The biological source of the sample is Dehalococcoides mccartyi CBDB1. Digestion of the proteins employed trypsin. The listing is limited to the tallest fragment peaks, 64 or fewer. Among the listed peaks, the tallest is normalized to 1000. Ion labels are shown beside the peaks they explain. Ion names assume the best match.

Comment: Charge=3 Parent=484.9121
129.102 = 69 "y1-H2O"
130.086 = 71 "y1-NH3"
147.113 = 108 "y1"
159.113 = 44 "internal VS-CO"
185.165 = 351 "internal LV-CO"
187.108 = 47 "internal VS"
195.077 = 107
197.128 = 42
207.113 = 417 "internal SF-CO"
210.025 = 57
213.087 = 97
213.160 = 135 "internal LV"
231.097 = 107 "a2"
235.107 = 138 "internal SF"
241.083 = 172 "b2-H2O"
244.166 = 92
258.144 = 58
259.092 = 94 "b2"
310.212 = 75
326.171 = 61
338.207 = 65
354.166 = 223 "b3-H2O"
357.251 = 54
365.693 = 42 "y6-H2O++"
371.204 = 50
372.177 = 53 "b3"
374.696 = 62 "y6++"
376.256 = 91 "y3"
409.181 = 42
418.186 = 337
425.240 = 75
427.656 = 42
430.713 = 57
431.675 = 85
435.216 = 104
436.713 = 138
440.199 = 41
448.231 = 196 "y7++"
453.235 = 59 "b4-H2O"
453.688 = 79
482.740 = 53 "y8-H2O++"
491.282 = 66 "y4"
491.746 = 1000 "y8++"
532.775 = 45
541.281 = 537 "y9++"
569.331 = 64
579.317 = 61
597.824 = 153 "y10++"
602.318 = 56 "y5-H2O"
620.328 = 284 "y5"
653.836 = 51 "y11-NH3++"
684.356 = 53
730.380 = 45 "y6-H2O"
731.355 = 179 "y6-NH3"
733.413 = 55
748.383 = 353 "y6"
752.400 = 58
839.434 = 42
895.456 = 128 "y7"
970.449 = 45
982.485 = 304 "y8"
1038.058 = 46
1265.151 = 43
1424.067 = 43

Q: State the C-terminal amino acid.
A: Lysine, written K.

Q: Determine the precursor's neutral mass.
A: It is 1451.714 Da, since (m/z − 1.00728) × 3 gives that value.

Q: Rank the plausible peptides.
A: EELVSFQEDTKK [secure]